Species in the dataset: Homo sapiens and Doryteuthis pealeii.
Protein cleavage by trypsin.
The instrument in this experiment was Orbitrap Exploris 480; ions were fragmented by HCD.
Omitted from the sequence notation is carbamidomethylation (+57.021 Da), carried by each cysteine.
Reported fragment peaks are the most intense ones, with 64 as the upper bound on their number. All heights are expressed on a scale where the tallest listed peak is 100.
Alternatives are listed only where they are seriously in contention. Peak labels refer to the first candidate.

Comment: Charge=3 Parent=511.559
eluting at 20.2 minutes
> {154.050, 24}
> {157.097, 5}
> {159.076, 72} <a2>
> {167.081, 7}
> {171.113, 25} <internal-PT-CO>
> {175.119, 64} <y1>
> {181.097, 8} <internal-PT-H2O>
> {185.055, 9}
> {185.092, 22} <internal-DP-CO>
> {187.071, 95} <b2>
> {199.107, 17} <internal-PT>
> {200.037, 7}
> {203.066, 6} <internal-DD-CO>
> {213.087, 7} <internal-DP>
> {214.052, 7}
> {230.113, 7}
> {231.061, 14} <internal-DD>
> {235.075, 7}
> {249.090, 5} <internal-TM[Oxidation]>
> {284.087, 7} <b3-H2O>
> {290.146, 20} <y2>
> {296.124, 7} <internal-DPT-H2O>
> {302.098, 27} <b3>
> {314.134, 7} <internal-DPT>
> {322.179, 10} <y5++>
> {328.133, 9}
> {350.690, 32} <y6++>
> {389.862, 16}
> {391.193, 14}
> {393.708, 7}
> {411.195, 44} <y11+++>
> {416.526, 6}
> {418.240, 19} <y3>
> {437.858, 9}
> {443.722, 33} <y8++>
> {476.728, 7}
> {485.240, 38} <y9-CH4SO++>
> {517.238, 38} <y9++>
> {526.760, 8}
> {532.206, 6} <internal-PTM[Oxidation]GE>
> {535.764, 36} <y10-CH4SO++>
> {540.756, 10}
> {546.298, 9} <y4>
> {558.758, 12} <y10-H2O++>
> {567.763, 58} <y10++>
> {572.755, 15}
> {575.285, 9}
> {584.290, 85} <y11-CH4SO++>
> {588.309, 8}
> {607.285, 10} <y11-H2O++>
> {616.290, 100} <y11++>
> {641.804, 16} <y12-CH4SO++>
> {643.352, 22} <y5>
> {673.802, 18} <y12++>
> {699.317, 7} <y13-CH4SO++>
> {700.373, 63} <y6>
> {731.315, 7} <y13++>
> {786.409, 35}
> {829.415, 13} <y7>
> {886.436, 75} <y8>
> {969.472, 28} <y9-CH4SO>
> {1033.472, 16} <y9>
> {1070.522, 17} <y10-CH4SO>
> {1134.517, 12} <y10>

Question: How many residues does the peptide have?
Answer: The peptide is 14 residues long.

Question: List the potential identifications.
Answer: ADDPTM[Oxidation]GEGPQKDR, near certain